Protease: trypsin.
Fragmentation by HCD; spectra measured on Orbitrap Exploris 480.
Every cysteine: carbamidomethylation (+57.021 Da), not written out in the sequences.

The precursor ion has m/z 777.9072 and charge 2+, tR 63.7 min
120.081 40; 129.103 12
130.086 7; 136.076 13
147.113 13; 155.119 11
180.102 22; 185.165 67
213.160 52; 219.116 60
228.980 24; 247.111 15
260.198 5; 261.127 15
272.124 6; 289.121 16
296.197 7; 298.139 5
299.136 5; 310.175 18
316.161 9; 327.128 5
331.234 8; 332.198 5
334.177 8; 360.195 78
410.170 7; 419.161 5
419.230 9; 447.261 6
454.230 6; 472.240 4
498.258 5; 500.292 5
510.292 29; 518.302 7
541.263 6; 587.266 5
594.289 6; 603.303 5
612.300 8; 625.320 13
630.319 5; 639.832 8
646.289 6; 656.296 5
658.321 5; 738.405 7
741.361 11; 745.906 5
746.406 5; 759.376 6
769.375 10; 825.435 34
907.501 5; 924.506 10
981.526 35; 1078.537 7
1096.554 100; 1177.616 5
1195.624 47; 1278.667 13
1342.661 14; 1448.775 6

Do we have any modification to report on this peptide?
Yes. On the peptide: oxidation on M3 and deamidation on N5.

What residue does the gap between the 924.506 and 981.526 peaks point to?
The two peaks differ by 57.020; this matches glycine (G), residue mass 57.021.

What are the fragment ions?
y10 (1096.554), b3 (360.195), a2 (185.165), int M[+15.9949]V-28 (219.116), b2 (213.160), y11 (1195.624), y9 (981.526), y7 (825.435), y4 (510.292), y2 (310.175), int IM[+15.9949] (261.127), int M[+15.9949]V (247.111), y12 (1342.661), Imm-Y (136.076), y1 (147.113), y5 (625.320), y12-64 (1278.667), y1-18 (129.103), y8 (924.506), y10-18 (1078.537), b3-64 (296.197), y6 (738.405), y1-17 (130.086), int VN[+0.9840]G (272.124), y11-18 (1177.616), int M[+15.9949]VN[+0.9840]G (419.161), prec-64^2 iso1 (746.406), a3 (332.198), prec-64^2 (745.906)

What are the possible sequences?
VIM[+15.9949]VN[+0.9840]GVSLDSLYK [99%]

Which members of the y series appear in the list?
y1, y2, y4, y5, y6, y7, y8, y9, y10, y11 and y12.

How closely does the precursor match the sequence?
The error is -0.8 ppm, given a calculated m/z of 777.9078.